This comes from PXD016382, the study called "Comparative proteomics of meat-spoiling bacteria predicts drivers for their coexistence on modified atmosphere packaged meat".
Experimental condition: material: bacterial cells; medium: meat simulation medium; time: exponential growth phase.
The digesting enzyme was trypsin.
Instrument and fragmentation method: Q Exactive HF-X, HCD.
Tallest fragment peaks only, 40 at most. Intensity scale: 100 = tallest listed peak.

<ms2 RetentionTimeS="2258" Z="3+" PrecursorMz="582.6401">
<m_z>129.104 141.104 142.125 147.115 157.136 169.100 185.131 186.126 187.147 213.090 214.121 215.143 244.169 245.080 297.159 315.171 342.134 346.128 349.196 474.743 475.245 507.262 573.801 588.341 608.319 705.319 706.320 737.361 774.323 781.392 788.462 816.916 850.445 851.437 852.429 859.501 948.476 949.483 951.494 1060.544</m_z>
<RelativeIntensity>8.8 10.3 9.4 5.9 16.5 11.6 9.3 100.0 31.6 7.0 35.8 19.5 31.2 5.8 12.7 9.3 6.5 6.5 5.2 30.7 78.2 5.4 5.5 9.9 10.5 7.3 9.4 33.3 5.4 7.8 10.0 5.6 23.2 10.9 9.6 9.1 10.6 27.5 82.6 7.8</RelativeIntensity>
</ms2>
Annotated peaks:
147.115,y1 +K
244.169,y2 +P
588.341,y5 +ESK
788.462,y7 +TV
859.501,y8 +A
781.392,y14++
816.916,y15++ +A
185.131,b2 +LA
774.323,b7
129.104,y1-H2O
157.136,a2
Likeliest peptide: LADETEDLATVESKPK
Chance of being right: 0.90
Other possibilities: nothing close
Modifications: none
Error: +14.5 ppm
Explained intensity: 16%
Bonds covered: 8 of 15
Protein: Translation initiation factor IF-3 (infC, A0AAW9JWW7)
Location: 142-157
Precursor neutral mass: 1744.898 Da
Residues the ladder does not order: D3-D7, T10-V11, E12-K14
Looks chimeric with: NVTIETSAMAK (2+), giving b2 214.121, b3 315.171, y3 349.196, y5 507.262, y6 608.319, y7 737.361, y8 850.445, y9 951.494